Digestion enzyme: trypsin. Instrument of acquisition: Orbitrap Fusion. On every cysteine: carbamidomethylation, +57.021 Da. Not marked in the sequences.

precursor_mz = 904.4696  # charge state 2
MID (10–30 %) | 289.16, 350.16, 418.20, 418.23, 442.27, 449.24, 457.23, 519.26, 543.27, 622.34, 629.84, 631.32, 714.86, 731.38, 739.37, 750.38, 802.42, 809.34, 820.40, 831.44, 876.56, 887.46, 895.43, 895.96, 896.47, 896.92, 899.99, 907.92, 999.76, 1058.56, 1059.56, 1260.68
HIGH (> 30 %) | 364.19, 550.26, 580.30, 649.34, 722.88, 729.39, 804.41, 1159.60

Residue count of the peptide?
16 residues long.

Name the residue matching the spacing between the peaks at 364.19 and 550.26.
A gap of 186.07 fits tryptophan (W), residue mass 186.08.

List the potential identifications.
SLYWVTSGGKPLTENR
Probability correct: 99%

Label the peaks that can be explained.
289.16 is y2+ | 364.19 is b3+ | 418.20 is y3+ | 449.24 is y8-NH3++ | 519.26 is y4+ | 550.26 is b4+ | 580.30 is y11++ | 629.84 is y12++ | 631.32 is b5-H2O+ | 649.34 is b5+ | 722.88 is y13++ | 729.39 is y6+ | 750.38 is b6+ | 804.41 is y14++ | 895.96 is parent-NH3++ | 1058.56 is y10+ | 1059.56 is y10+ 13C | 1159.60 is y11+

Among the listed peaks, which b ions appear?
b3, b4, b5 and b6.

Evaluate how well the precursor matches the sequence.
Against the calculated m/z of 904.4705, the error is -1.0 ppm.

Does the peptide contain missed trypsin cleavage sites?
No missed sites.

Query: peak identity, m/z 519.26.
Peak m/z 519.26 -> y4+: the last 4 residues (TENR), charge 1+.